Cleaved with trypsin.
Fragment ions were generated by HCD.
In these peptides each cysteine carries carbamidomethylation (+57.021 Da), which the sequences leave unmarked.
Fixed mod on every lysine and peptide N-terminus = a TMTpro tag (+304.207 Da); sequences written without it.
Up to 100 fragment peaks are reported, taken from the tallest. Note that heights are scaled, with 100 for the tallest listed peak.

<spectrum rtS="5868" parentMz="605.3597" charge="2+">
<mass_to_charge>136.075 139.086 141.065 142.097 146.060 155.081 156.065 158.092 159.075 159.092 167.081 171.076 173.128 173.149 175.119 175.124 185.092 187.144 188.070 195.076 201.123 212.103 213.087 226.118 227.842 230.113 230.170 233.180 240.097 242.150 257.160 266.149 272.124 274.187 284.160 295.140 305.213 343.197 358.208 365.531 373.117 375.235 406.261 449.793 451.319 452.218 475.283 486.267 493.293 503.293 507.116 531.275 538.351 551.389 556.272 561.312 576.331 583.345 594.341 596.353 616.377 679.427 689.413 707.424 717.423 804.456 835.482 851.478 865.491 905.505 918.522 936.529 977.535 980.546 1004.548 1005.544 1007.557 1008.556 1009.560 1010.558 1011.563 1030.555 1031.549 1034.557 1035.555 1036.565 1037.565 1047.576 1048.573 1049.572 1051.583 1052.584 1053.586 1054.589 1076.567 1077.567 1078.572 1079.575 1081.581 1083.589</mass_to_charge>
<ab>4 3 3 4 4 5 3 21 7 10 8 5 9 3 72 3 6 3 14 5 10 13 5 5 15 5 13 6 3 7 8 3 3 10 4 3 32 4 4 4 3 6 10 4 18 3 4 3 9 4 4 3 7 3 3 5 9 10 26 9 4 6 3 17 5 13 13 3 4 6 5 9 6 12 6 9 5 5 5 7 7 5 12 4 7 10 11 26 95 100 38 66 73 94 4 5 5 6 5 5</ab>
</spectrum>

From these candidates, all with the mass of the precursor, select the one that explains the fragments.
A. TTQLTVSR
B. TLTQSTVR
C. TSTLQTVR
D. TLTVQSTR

Final answer: C, TSTLQTVR.

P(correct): 0.99
Peaks accounted for: y1 = 175.119 | intact tag = 305.213 | b3 = 594.341 | y1-17 = 158.092 | b4 = 707.424 | y7 = 804.456 | b5 = 835.482 | y2 = 274.187 | b1 = 406.261 | b3-18 = 576.331 | prec-18(2+) = 596.353 | b2 = 493.293 | b6 = 936.529 | y2-17 = 257.160 | y3 = 375.235 | a4 = 679.427 | y6 = 717.423 | b6-18 = 918.522 | y4 = 503.293 | y3-17 = 358.208 | y5 = 616.377 | internal-TLQ = 343.197 | b2-18 = 475.283 | y4-17 = 486.267 | b4-18 = 689.413